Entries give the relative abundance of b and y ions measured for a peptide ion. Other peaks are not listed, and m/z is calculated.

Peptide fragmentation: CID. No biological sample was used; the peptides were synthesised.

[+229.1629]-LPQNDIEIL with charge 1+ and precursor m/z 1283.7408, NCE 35
mz:440.31 int:10 b2
mz:568.37 int:120 b3
mz:682.41 int:50 b4
mz:797.44 int:610 b5
mz:910.52 int:250 b6
mz:941.49 int:460 y8
mz:1039.56 int:800 b7
mz:1152.65 int:1000 b8

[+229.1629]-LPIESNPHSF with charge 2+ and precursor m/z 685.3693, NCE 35
mz:343.25 int:230 b1
mz:344.66 int:30 y6(2+)
mz:390.18 int:50 y3
mz:487.23 int:170 y4
mz:553.39 int:80 b3
mz:559.31 int:630 b8(2+)
mz:602.83 int:1000 b9(2+)
mz:769.47 int:60 b5
mz:817.35 int:20 y7
mz:883.51 int:800 b6
mz:980.56 int:90 b7
mz:1027.48 int:230 y9
mz:1117.62 int:20 b8

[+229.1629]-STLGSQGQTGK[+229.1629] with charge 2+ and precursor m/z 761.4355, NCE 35
mz:317.20 int:147 b1
mz:376.28 int:265 y1
mz:418.25 int:353 b2
mz:433.30 int:353 y2
mz:531.33 int:471 b3
mz:534.34 int:618 y3
mz:588.36 int:323 b4
mz:603.34 int:59 y10(2+)
mz:662.40 int:147 y4
mz:675.39 int:265 b5
mz:719.42 int:882 y5
mz:803.45 int:382 b6
mz:847.48 int:265 y6
mz:860.47 int:147 b7
mz:934.52 int:353 y7
mz:988.53 int:471 b8
mz:991.54 int:1000 y8
mz:1089.57 int:206 b9
mz:1104.62 int:441 y9
mz:1146.60 int:118 b10
mz:1205.67 int:294 y10

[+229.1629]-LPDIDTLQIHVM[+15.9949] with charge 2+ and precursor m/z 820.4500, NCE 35
mz:265.12 int:20 y2
mz:343.25 int:150 b1
mz:402.18 int:140 y3
mz:515.26 int:40 y4
mz:555.33 int:190 b3
mz:643.32 int:20 y5
mz:649.33 int:10 y11(2+)
mz:668.42 int:30 b4
mz:688.39 int:1000 b10(2+)
mz:737.93 int:730 b11(2+)
mz:756.41 int:20 y6
mz:783.45 int:230 b5
mz:857.45 int:130 y7
mz:884.49 int:70 b6
mz:972.48 int:20 y8
mz:997.58 int:70 b7
mz:1085.57 int:140 y9
mz:1125.64 int:280 b8
mz:1238.72 int:500 b9
mz:1297.65 int:250 y11
mz:1375.78 int:40 b10

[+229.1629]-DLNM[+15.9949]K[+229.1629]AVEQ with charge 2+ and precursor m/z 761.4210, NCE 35
mz:345.20 int:184 b1
mz:458.28 int:69 b2
mz:538.81 int:92 b5(2+)
mz:572.32 int:80 b3
mz:574.33 int:310 b6(2+)
mz:623.87 int:805 b7(2+)
mz:688.39 int:1000 b8(2+)
mz:719.36 int:46 b4
mz:803.48 int:69 y5
mz:950.52 int:23 y6
mz:1064.56 int:57 y7
mz:1147.65 int:11 b6
mz:1177.64 int:115 y8
mz:1246.72 int:34 b7
mz:1375.77 int:11 b8

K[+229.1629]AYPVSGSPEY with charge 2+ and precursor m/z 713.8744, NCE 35
mz:311.12 int:10 y2
mz:408.18 int:600 y3
mz:429.30 int:90 b2
mz:438.26 int:20 b6(2+)
mz:495.21 int:80 y4
mz:510.29 int:100 b8(2+)
mz:552.23 int:80 y5
mz:558.82 int:40 b9(2+)
mz:592.37 int:360 b3
mz:623.34 int:1000 b10(2+)
mz:639.26 int:220 y6
mz:689.42 int:20 b4
mz:788.49 int:300 b5
mz:835.38 int:290 y8
mz:875.52 int:120 b6
mz:932.54 int:50 b7
mz:998.45 int:50 y9
mz:1019.57 int:980 b8
mz:1069.48 int:20 y10

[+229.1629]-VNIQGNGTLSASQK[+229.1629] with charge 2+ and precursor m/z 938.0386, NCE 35
mz:329.24 int:310 b1
mz:376.28 int:330 y1
mz:443.28 int:520 b2
mz:504.33 int:230 y2
mz:556.37 int:530 b3
mz:591.37 int:580 y3
mz:660.36 int:30 y11(2+)
mz:662.40 int:320 y4
mz:684.42 int:850 b4
mz:741.45 int:290 b5
mz:749.44 int:690 y5
mz:773.92 int:20 y13(2+)
mz:855.49 int:380 b6
mz:862.52 int:350 y6
mz:912.51 int:130 b7
mz:963.57 int:230 y7
mz:1013.56 int:380 b8
mz:1020.59 int:500 y8
mz:1126.64 int:380 b9
mz:1134.63 int:240 y9
mz:1191.65 int:1000 y10
mz:1213.67 int:230 b10
mz:1284.71 int:250 b11
mz:1319.71 int:440 y11
mz:1371.74 int:190 b12
mz:1432.80 int:160 y12
mz:1499.80 int:220 b13
mz:1546.84 int:510 y13